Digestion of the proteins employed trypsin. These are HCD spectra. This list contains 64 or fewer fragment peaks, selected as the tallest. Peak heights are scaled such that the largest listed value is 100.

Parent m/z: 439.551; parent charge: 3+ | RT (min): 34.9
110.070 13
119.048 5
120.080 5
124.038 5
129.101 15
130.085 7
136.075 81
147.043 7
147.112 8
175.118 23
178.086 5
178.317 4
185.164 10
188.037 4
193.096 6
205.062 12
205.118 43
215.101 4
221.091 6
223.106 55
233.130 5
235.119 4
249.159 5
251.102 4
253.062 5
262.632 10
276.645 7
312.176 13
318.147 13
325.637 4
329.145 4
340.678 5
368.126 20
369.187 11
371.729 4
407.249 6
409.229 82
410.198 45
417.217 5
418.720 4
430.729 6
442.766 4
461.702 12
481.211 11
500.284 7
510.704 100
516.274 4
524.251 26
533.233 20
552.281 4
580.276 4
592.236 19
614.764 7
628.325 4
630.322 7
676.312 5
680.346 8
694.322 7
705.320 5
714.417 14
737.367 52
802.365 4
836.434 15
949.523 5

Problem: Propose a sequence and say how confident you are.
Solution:
1. YGM(+15.99)LVGGVDPHR (confidence 0.99)

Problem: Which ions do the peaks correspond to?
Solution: y1 at 175.118, y2 at 312.176, y3 at 409.229, y3++ at 205.118, y4 at 524.251, y4++ at 262.632, y6 at 680.346, y6++ at 340.678, y7 at 737.367, y7++ at 369.187, y8 at 836.434, y8++ at 418.720, y9 at 949.523, b2 at 221.091, b3 at 368.126, b4 at 481.211, b5 at 580.276, b7 at 694.322, b7-CH4SO at 630.322, b7-H2O at 676.312, a2 at 193.096, a5 at 552.281, internal GM(+15.99) at 205.062, internal VD at 215.101, internal PH at 235.119, internal GM(+15.99)L at 318.147, internal GGVD at 329.145, internal GM(+15.99)LV at 417.217, imm. H at 110.070, imm. Y at 136.075

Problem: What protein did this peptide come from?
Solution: Nicotinate-nucleotide pyrophosphorylase [carboxylating] (Rt10032_c02g1145, A0A511K9U3, Rhodotorula toruloides), residues 166 to 177 (shared; other genes: 2).

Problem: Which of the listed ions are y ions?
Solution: y1, y2, y3, y4, y6, y7, y8 and y9.

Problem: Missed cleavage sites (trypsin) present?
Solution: The peptide contains none.